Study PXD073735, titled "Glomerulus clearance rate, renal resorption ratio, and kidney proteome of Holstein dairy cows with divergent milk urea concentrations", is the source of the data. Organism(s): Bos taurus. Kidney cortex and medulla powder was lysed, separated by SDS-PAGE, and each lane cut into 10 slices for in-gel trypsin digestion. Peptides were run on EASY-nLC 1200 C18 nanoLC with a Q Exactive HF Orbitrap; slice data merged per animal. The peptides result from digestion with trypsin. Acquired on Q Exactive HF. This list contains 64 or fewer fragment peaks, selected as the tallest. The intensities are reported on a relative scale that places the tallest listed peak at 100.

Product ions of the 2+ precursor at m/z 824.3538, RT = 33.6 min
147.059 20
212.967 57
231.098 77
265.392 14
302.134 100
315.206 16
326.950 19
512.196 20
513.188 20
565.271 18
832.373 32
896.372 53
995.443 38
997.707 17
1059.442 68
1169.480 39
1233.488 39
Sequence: TEALC[Propionamide]YTDDTAM[Oxidation]AR
Estimated confidence: probable
Modifications: propionamide on C5 and oxidation on M12
Elemental formula: C66H106N18O27S2
Precursor mass error: +0.9 ppm
Bond coverage: 6 of 13
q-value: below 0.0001
Species: Bos taurus
Fragment matches:
147.059 20 unassigned
212.967 57 unassigned
231.098 77 b2
265.392 14 unassigned
302.134 100 b3
315.206 16 unassigned
326.950 19 unassigned
512.196 20 unassigned
513.188 20 unassigned
565.271 18 y5
832.373 32 y8-64
896.372 53 y8
995.443 38 y9-64
997.707 17 unassigned
1059.442 68 y9
1169.480 39 unassigned
1233.488 39 y10